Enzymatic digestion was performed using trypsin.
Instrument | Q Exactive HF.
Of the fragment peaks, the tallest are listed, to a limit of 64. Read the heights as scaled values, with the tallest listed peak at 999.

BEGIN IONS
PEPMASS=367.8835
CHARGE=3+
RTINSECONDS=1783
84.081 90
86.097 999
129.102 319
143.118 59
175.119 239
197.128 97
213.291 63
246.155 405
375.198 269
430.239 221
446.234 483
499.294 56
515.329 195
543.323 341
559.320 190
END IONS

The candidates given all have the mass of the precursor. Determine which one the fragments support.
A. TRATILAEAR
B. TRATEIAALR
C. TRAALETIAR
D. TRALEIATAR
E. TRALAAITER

Final answer: A, TRATILAEAR.

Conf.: 99%
Peaks accounted for: immonium L/I at 86.097, y1 at 175.119, y2 at 246.155, y3 at 375.198, b4 at 430.239, y4 at 446.234, a5 at 515.329, b5 at 543.323, y5 at 559.320